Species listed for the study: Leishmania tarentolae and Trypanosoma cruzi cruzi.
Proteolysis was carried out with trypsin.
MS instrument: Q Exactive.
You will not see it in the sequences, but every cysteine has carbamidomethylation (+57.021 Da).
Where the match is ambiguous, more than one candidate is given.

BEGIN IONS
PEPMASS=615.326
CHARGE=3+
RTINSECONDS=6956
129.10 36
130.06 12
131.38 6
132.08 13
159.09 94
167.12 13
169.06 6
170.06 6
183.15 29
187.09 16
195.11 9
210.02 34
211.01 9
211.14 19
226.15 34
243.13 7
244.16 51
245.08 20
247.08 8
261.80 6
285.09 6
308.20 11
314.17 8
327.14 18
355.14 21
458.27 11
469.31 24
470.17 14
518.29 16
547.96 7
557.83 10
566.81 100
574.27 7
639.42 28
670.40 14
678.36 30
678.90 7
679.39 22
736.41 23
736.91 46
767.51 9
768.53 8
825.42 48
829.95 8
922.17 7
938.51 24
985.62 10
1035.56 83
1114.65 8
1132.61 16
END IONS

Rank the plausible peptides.
EGWDELEAFKGLPKPK
Est. probability: 99%

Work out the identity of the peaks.
244.16 → y2
469.31 → y4
639.42 → y6
767.51 → y7
985.62 → y9
1114.65 → y10
557.83 → y10²⁺
678.90 → y12²⁺
736.41 → y13²⁺
129.10 → y1-H2O
226.15 → y2-H2O
169.06 → b2-H2O
355.14 → b3-H2O
470.17 → b4-H2O
314.17 → internal LEA
159.09 → Imm-W